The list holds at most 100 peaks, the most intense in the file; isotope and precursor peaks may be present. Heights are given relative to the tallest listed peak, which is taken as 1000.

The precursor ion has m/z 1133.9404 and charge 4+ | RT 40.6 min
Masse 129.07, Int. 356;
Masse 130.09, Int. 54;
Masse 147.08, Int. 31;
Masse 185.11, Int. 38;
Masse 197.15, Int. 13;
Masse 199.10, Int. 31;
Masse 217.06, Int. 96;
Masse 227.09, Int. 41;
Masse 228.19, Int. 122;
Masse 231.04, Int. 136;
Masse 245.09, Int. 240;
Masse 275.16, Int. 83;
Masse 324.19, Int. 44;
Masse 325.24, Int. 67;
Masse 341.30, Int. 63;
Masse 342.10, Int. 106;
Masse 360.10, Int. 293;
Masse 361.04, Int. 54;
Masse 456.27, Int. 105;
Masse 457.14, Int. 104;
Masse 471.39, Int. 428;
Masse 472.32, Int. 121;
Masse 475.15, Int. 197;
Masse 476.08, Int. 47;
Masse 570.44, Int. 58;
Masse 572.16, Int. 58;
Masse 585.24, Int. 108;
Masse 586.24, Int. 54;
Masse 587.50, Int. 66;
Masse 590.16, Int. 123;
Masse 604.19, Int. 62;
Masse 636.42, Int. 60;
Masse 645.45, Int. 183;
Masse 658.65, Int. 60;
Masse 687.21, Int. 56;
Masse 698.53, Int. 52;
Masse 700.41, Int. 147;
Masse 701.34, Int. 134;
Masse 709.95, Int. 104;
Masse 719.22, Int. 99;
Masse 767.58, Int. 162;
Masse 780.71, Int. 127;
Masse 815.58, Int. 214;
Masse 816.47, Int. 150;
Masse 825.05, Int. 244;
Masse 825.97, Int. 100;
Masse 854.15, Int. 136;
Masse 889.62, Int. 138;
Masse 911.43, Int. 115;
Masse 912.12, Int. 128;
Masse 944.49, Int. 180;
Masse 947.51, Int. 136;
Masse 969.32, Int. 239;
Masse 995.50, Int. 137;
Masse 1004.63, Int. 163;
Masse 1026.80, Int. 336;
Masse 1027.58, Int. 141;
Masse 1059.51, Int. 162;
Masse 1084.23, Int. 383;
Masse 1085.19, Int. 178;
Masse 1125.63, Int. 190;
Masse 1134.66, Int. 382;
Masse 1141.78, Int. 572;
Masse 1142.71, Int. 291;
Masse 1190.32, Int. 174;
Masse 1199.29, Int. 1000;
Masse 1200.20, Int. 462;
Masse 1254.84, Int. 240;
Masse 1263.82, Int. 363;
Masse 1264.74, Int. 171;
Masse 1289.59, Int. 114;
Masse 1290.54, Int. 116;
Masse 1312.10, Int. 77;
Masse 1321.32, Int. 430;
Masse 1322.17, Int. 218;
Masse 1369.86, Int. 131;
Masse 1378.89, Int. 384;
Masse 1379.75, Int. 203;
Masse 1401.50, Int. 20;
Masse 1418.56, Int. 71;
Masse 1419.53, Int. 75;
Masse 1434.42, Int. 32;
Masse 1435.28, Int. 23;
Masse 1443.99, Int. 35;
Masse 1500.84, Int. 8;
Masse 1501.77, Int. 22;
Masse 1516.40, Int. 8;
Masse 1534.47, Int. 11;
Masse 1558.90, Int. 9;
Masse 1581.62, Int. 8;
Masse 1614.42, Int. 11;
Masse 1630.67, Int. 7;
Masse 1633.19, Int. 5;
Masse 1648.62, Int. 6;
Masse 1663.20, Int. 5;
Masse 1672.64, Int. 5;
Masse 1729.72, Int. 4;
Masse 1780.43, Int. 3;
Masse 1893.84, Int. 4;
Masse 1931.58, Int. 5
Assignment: VKLDEDDEDDDEDDEDDEDDDDDDFDEEETEEKVPVKK (prob. 99%)
Modified residues: none
Backbone bonds with an ion: 29 of 37
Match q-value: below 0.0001
Organism: Mus musculus
Precursor neutral mass: 4531.732 Da
Explained peaks:
147.08 → y1 +K
275.16 → y2 +K
471.39 → y4 +PV
570.44 → y5 +V
698.53 → y6 +K
658.65 → y11²⁺
780.71 → y13²⁺ +DE
854.15 → y14²⁺ +F
911.43 → y15²⁺ +D
969.32 → y16²⁺ +D
1026.80 → y17²⁺ +D
1084.23 → y18²⁺ +D
1141.78 → y19²⁺ +D
1199.29 → y20²⁺ +D
1263.82 → y21²⁺ +E
1321.32 → y22²⁺ +D
1378.89 → y23²⁺ +D
228.19 → b2 +VK
341.30 → b3 +L
456.27 → b4 +D
585.24 → b5 +E
700.41 → b6 +D
815.58 → b7 +D
944.49 → b8 +E
1059.51 → b9 +D
1289.59 → b11 +DD
645.45 → b11²⁺
1418.56 → b12 +E
709.95 → b12²⁺
767.58 → b13²⁺ +D
1648.62 → b14 +D
825.05 → b14²⁺
889.62 → b15²⁺ +E
1004.63 → b17²⁺ +DD
129.07 → y1-H2O
1312.10 → y22-H2O²⁺
324.19 → b3-NH3
472.32 → y4 iso1
586.24 → b5 iso1
1419.53 → b12 iso1

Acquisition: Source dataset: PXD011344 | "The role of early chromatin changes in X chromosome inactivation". Origin (species): Mus musculus. Enzymatic digestion was performed using trypsin. For these measurements the instrument was Orbitrap Fusion and fragmentation was done by HCD. Fragment tolerance: 0.5 m/z.